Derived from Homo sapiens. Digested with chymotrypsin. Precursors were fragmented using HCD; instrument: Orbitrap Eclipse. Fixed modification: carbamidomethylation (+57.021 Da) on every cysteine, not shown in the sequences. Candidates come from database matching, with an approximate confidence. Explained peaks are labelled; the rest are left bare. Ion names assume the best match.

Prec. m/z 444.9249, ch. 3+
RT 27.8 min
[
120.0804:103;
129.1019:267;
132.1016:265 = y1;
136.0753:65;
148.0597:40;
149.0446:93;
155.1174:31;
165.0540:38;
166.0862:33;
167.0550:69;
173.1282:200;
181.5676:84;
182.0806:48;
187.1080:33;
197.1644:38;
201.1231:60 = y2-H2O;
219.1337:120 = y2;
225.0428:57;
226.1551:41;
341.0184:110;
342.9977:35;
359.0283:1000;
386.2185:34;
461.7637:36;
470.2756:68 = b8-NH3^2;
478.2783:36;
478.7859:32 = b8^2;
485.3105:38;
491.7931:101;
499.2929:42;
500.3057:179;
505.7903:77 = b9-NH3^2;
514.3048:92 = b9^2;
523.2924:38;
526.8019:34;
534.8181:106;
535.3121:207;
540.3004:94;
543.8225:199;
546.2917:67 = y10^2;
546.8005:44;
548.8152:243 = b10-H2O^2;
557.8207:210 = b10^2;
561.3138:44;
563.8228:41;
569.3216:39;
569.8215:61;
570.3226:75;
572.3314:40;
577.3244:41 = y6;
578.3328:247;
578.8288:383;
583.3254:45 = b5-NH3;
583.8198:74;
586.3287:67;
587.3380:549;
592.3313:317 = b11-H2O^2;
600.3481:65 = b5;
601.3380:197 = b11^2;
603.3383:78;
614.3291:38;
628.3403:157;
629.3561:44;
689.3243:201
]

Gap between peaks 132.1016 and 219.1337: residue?
The distance between the peaks is 87.0321, which fits the residue mass of serine (S), 87.0320.

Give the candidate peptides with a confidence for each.
KISRDRLSASSL
Estimated probability: 0.99

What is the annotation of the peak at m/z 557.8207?
The peak at m/z 557.8207 belongs to b10^2, i.e. the first 10 residues (KISRDRLSAS), charge 2+.

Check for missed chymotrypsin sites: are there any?
The count is 1, after L7.

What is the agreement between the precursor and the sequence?
The deviation from the calculated m/z of 444.9246 is +0.6 ppm.